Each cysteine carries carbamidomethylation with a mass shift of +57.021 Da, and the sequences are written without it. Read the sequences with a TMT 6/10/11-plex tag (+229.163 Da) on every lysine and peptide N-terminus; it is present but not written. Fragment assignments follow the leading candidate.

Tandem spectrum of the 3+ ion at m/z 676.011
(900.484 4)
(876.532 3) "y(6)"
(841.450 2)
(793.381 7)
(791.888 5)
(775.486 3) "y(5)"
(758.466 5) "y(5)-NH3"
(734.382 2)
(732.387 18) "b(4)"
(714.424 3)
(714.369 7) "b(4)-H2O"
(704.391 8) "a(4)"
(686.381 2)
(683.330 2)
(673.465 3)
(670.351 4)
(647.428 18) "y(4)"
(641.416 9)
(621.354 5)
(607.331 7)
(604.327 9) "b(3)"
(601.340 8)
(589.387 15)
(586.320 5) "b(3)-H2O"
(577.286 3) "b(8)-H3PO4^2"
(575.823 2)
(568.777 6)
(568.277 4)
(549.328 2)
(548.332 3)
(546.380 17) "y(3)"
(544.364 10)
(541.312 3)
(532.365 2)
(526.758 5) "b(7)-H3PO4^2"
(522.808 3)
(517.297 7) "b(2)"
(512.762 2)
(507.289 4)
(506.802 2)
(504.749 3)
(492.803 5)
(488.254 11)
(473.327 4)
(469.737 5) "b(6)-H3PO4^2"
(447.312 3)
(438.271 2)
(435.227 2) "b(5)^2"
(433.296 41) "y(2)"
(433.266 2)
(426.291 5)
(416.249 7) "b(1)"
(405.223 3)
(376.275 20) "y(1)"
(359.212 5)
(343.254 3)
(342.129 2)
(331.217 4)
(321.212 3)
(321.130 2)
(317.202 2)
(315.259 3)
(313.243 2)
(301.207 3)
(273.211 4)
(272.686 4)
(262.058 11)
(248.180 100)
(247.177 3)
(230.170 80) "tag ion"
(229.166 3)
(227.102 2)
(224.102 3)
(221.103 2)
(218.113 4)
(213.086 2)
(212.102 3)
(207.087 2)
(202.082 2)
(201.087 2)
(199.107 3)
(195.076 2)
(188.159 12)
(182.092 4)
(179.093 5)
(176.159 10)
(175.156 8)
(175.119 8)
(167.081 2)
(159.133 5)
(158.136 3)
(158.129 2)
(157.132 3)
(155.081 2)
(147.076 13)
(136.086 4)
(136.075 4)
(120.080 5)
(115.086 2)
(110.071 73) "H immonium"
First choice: WTSQHS[Phospho]NTQTLGK
Chance of being right: 99%
Chemical formula: C79[13C]8H139N22[15N]2O29P; Backbone bonds with an ion: 11 of 12; Protein: La-related protein 1 (LARP1, Q6PKG0); Protein positions: 1084-1096; Species: Homo sapiens; Residues the ladder does not order: S6-N7

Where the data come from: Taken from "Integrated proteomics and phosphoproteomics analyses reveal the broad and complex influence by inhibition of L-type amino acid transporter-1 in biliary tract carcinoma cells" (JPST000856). Species of origin: Homo sapiens. Digest: trypsin. The instrument in this experiment was Q Exactive.